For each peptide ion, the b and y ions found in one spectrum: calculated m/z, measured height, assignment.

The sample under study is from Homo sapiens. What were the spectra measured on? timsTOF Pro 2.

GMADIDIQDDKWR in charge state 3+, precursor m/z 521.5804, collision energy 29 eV
- mz[361.198]=60.4 (y2)
- mz[489.293]=95.3 (y3)
- mz[538.262]=83.8 (y8²⁺)
- mz[594.804]=43.4 (y9²⁺)
- mz[604.320]=48.5 (y4)
- mz[652.318]=27.7 (y10²⁺)
- mz[687.836]=45.1 (y11²⁺)
- mz[719.347]=43.4 (y5)
- mz[847.406]=100.0 (y6)
- mz[960.490]=36.2 (y7)
- mz[1075.517]=37.9 (y8)

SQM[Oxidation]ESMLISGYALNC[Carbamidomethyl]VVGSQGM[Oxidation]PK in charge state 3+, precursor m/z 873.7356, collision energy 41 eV
- mz[244.166]=47.0 (y2)
- mz[492.176]=74.3 (b4)
- mz[539.755]=41.5 (y10²⁺)
- mz[576.281]=57.9 (y5)
- mz[579.208]=46.4 (b5)
- mz[653.318]=75.9 (y12²⁺)
- mz[663.313]=46.4 (y6)
- mz[710.248]=60.6 (b6)
- mz[720.334]=80.3 (y7)
- mz[819.403]=73.2 (y8)
- mz[823.332]=74.9 (b7)
- mz[842.395]=100.0 (y16²⁺)
- mz[898.937]=86.9 (y17²⁺)
- mz[918.471]=78.7 (y9)
- mz[936.417]=47.0 (b8)
- mz[1023.449]=49.7 (b9)
- mz[1078.502]=67.2 (y10)
- mz[1080.470]=14.2 (b10)
- mz[1192.545]=59.0 (y11)
- mz[1314.570]=25.1 (b12)
- mz[1376.666]=28.4 (y13)

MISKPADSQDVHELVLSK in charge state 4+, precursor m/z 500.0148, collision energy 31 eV
- mz[234.145]=33.9 (y2)
- mz[347.229]=85.6 (y3)
- mz[413.245]=54.7 (y7²⁺)
- mz[446.297]=45.9 (y4)
- mz[462.779]=39.7 (y8²⁺)
- mz[559.381]=16.3 (y5)
- mz[584.322]=48.5 (y10²⁺)
- mz[627.838]=26.7 (y11²⁺)
- mz[628.349]=37.8 (b6)
- mz[685.352]=84.7 (y12²⁺)
- mz[688.424]=100.0 (y6)
- mz[720.870]=57.7 (y13²⁺)
- mz[769.396]=62.5 (y14²⁺)
- mz[825.483]=33.5 (y7)
- mz[833.444]=42.0 (y15²⁺)
- mz[876.960]=34.9 (y16²⁺)
- mz[924.551]=23.8 (y8)
- mz[1039.578]=31.6 (y9)
- mz[1167.637]=29.0 (y10)
- mz[1254.669]=25.7 (y11)

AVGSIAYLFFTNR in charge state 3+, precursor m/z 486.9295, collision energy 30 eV
- mz[289.162]=87.5 (y2)
- mz[390.210]=97.4 (y3)
- mz[537.278]=100.0 (y4)
- mz[775.435]=78.3 (b8)
- mz[797.430]=42.8 (y6)
- mz[960.494]=58.5 (y7)
- mz[1031.531]=75.6 (y8)

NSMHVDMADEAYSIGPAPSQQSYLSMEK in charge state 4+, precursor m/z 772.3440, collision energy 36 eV
- mz[276.155]=26.8 (y2)
- mz[407.196]=27.8 (y3)
- mz[443.681]=43.0 (b8²⁺)
- mz[470.182]=15.5 (b4)
- mz[493.237]=29.1 (y8²⁺)
- mz[494.228]=61.1 (y4)
- mz[501.194]=34.8 (b9²⁺)
- mz[557.266]=45.9 (y9²⁺)
- mz[565.716]=47.4 (b10²⁺)
- mz[569.250]=27.8 (b5)
- mz[600.782]=47.4 (y10²⁺)
- mz[601.234]=37.9 (b11²⁺)
- mz[607.312]=32.2 (y5)
- mz[649.308]=41.5 (y11²⁺)
- mz[682.766]=27.8 (b12²⁺)
- mz[684.277]=14.2 (b6)
- mz[684.827]=24.5 (y12²⁺)
- mz[733.353]=64.5 (y13²⁺)
- mz[761.864]=100.0 (y14²⁺)
- mz[770.375]=70.4 (y6)
- mz[811.335]=42.0 (b15²⁺)
- mz[815.317]=14.7 (b7)
- mz[818.406]=36.9 (y15²⁺)
- mz[857.407]=24.2 (y7)
- mz[859.861]=35.6 (b16²⁺)
- mz[886.355]=27.6 (b8)
- mz[943.454]=35.1 (y17²⁺)
- mz[985.466]=20.9 (y8)
- mz[1001.382]=34.0 (b9)
- mz[1130.424]=20.1 (b10)
- mz[1158.997]=43.6 (b22²⁺)
- mz[1200.557]=7.7 (y10)
- mz[1201.461]=27.1 (b11)
- mz[1297.609]=21.4 (y11)
- mz[1364.525]=24.5 (b12)
- mz[1465.699]=25.8 (y13)

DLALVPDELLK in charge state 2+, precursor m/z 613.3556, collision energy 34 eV
- mz[300.155]=60.7 (b3)
- mz[413.239]=60.7 (b4)
- mz[502.324]=77.1 (y4)
- mz[512.308]=51.4 (b5)
- mz[714.403]=89.3 (y6)
- mz[813.472]=100.0 (y7)
- mz[926.556]=75.7 (y8)
- mz[997.593]=50.7 (y9)

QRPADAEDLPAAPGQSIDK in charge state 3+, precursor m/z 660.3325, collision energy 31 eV
- mz[375.224]=74.4 (y3)
- mz[408.217]=13.4 (y8²⁺)
- mz[442.199]=87.2 (b8²⁺)
- mz[492.261]=54.6 (y10²⁺)
- mz[639.321]=66.8 (b6)
- mz[744.389]=100.0 (y7)
- mz[815.426]=60.4 (y8)
- mz[883.390]=14.5 (b8)
- mz[983.516]=33.7 (y10)
- mz[996.474]=70.4 (b9)

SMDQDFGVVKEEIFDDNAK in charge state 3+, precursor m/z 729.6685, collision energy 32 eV
- mz[334.107]=34.7 (b3)
- mz[447.220]=38.6 (y4)
- mz[462.165]=54.3 (b4)
- mz[554.261]=52.4 (b10²⁺)
- mz[562.247]=39.9 (y5)
- mz[577.192]=42.1 (b5)
- mz[604.793]=52.7 (y10²⁺)
- mz[703.862]=33.1 (y12²⁺)
- mz[709.315]=61.7 (y6)
- mz[732.372]=3.5 (y13²⁺)
- mz[805.907]=100.0 (y14²⁺)
- mz[822.399]=30.2 (y7)
- mz[863.420]=43.7 (y15²⁺)
- mz[880.351]=16.7 (b8)
- mz[927.449]=50.5 (y16²⁺)
- mz[928.406]=42.4 (b16²⁺)
- mz[979.419]=21.5 (b9)
- mz[984.963]=84.9 (y17²⁺)
- mz[1208.579]=31.5 (y10)

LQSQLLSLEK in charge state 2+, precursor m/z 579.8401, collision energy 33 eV
- mz[242.150]=20.3 (b2)
- mz[276.155]=20.8 (y2)
- mz[329.182]=26.9 (b3)
- mz[389.239]=35.3 (y3)
- mz[457.241]=12.2 (b4)
- mz[476.271]=56.8 (y4)
- mz[570.325]=13.1 (b5)
- mz[589.356]=37.9 (y5)
- mz[702.440]=43.8 (y6)
- mz[770.441]=16.0 (b7)
- mz[830.498]=31.8 (y7)
- mz[917.530]=100.0 (y8)
- mz[1045.589]=10.2 (y9)

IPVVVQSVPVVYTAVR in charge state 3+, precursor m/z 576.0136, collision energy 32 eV
- mz[345.224]=48.4 (y3)
- mz[446.272]=47.0 (y4)
- mz[452.766]=61.8 (y8²⁺)
- mz[508.349]=32.6 (b5)
- mz[609.336]=56.1 (y5)
- mz[636.408]=31.7 (b6)
- mz[708.404]=52.4 (y6)
- mz[723.440]=68.0 (b7)
- mz[807.472]=73.6 (y7)
- mz[822.508]=44.5 (b8)
- mz[904.525]=100.0 (y8)
- mz[1018.630]=27.8 (b10)

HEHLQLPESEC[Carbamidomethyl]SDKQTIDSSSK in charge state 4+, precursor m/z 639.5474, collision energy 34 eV
- mz[321.177]=11.2 (y3)
- mz[323.159]=55.3 (b5²⁺)
- mz[379.701]=49.3 (b6²⁺)
- mz[404.168]=69.7 (b3)
- mz[408.209]=61.5 (y4)
- mz[492.749]=42.8 (b8²⁺)
- mz[497.264]=77.6 (y9²⁺)
- mz[517.252]=100.0 (b4)
- mz[636.320]=15.1 (y6)
- mz[645.310]=26.6 (b5)
- mz[678.309]=44.4 (y12²⁺)
- mz[737.368]=47.0 (y7)
- mz[758.394]=65.5 (b6)
- mz[786.346]=50.0 (y14²⁺)
- mz[865.426]=40.1 (y8)
- mz[899.394]=68.8 (y16²⁺)
- mz[955.936]=26.3 (y17²⁺)
- mz[984.490]=26.6 (b8)
- mz[1195.580]=28.3 (y11)